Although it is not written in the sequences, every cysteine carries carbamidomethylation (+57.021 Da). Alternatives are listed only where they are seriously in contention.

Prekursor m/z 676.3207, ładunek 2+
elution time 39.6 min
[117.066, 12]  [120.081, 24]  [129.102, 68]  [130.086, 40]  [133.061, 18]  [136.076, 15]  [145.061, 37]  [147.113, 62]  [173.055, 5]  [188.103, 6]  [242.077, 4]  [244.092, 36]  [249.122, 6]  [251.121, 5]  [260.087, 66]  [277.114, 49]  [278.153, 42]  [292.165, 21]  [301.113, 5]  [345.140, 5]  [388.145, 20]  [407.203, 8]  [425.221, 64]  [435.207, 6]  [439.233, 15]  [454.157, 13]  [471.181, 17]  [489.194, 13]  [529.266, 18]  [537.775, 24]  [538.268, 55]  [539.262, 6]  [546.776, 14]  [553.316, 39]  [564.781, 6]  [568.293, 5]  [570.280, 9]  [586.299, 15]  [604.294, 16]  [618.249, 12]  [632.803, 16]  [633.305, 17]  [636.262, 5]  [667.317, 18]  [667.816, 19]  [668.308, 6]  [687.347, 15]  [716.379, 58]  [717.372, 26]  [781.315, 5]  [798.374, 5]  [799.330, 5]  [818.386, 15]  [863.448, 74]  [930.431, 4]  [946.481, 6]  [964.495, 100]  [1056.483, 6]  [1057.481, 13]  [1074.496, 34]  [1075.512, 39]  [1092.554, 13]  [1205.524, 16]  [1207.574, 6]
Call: SGDQTFYKFMK - 0.99
Formula: C62H90N14O18S
Calculated mass: 1350.6278 Da
Mass error: -0.7 ppm
Bonds covered: 10 of 10
Source protein: Programmed cell death protein 2-like (PDCD2L, Q9BRP1)
Residues: 245-255
Order taken from the database: none
Fragment ions:
[117.066, 12] [a2]  [120.081, 24] [immonium F]  [129.102, 68] [y1-H2O]  [130.086, 40] [y1-NH3]  [133.061, 18] [?]  [136.076, 15] [immonium Y]  [145.061, 37] [b2]  [147.113, 62] [y1]  [173.055, 5] [internal GD]  [188.103, 6] [?]  [242.077, 4] [b3-H2O]  [244.092, 36] [internal DQ]  [249.122, 6] [internal TF]  [251.121, 5] [?]  [260.087, 66] [b3]  [277.114, 49] [?]  [278.153, 42] [y2]  [292.165, 21] [internal YK]  [301.113, 5] [internal GDQ]  [345.140, 5] [internal DQT]  [388.145, 20] [b4]  [407.203, 8] [?]  [425.221, 64] [y3]  [435.207, 6] [?]  [439.233, 15] [internal FYK]  [454.157, 13] [?]  [471.181, 17] [b5-H2O]  [489.194, 13] [b5]  [529.266, 18] [?]  [537.775, 24] [y8-H2O^2]  [538.268, 55] [y8-NH3^2]  [539.262, 6] [?]  [546.776, 14] [y8^2]  [553.316, 39] [y4]  [564.781, 6] [?]  [568.293, 5] [?]  [570.280, 9] [?]  [586.299, 15] [internal FYKF]  [604.294, 16] [y9^2]  [618.249, 12] [b6-H2O]  [632.803, 16] [y10^2]  [633.305, 17] [y10^2 13C]  [636.262, 5] [b6]  [667.317, 18] [precursor-H2O^2]  [667.816, 19] [precursor-H2O^2 13C]  [668.308, 6] [?]  [687.347, 15] [?]  [716.379, 58] [y5]  [717.372, 26] [?]  [781.315, 5] [b7-H2O]  [798.374, 5] [?]  [799.330, 5] [b7]  [818.386, 15] [?]  [863.448, 74] [y6]  [930.431, 4] [?]  [946.481, 6] [y7-H2O]  [964.495, 100] [y7]  [1056.483, 6] [b9-H2O]  [1057.481, 13] [?]  [1074.496, 34] [b9]  [1075.512, 39] [?]  [1092.554, 13] [y8]  [1205.524, 16] [b10]  [1207.574, 6] [y9]

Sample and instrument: Species of origin: Homo sapiens. Proteins were digested with trypsin. How were the ions fragmented? By HCD.